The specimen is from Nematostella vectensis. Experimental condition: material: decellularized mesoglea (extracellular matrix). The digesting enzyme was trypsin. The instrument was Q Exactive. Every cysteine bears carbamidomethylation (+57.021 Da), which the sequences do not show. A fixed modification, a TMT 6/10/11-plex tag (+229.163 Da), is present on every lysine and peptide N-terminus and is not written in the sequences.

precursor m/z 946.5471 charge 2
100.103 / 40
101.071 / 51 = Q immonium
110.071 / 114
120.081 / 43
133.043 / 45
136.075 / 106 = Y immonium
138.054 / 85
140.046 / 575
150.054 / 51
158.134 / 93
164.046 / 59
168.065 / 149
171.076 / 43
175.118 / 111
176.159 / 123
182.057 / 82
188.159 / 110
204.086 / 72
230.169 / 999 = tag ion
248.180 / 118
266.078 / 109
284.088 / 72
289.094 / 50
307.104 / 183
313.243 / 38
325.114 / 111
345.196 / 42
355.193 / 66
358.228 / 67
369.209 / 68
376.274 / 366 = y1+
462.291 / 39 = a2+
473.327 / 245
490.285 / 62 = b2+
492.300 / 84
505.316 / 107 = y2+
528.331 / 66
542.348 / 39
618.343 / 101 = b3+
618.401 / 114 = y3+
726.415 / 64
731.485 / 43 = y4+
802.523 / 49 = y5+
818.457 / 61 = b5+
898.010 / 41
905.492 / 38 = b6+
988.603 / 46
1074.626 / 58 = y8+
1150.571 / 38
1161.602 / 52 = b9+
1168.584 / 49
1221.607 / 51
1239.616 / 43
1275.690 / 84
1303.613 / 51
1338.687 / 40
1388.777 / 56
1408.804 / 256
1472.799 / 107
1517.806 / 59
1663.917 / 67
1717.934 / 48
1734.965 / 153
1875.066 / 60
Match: PYQSLSGQAILEK [very strong, 99%]
Chemical formula: C80[13C]8H144N18[15N]2O25
Calculated mass: 1891.0821 Da
Bond coverage: 9 of 12
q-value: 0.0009
Protein match: Protein kinase domain-containing protein (NEMVEDRAFT_v1g194745, A7SYB5)
Species: Nematostella vectensis
Measured neutral mass: 1891.080 Da